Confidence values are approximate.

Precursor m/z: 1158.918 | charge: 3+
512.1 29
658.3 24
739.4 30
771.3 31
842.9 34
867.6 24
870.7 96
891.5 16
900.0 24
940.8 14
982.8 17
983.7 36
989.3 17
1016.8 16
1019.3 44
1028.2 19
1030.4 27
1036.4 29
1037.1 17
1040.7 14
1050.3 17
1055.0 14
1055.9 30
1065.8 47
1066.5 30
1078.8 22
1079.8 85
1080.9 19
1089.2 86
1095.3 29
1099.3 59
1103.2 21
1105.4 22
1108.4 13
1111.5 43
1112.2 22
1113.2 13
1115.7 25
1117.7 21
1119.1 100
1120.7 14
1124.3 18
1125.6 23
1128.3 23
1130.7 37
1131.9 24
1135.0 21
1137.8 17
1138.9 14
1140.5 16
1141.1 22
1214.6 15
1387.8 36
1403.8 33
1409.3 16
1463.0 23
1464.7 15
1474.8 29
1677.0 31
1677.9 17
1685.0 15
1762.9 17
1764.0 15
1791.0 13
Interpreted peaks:
y(4) 512.1
y(6) 739.4
y(7) 867.6
y(8) 1030.4
y(12) 1387.8
y(13) 1474.8
y(15) 1685.0
y(15)++ 842.9
y(16)++ 900.0
y(26)++ 1409.3
b(4) 658.3
b(5) 771.3
b(6) 870.7
b(7) 983.7
b(8) 1130.7
b(11) 1403.8
b(14) 1677.0
b(15) 1791.0
b(8) isotope 1131.9
b(14) isotope 1677.9
Possible identities:
1) (tmt)-DEIALVLFGTDGTDNPLSGGDQYQNITVHR, 90%
Modifications: a TMT 6/10/11-plex tag on the N-terminus
Monoisotopic mass: 3473.7266 Da
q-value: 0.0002
Source protein: X-ray repair cross-complementing protein 5 (XRCC5, P13010)
Residues: 52-81
Species: Homo sapiens
Neutral mass: 3473.732 Da
Residues the ladder does not order: D1-A4, G9-D11, G12-D14, P16-L17, G19-Q22, N25-I26, T27-R30

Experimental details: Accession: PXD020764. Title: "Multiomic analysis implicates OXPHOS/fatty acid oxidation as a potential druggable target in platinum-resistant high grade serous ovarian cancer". Sample from Homo sapiens. Sample details: material: cells; health: high grade serous ovarian cancer; extract: acetyl-lysine peptide enrichment (acetylome); multiplexed conditions: cell line pairs (platinum-sensitive and resistant), carboplatin 8 h, 24 h or vehicle, plus bridge channel. Digest: trypsin. Acquisition: CID on Orbitrap Fusion. Fragment tolerance: 0.5 m/z.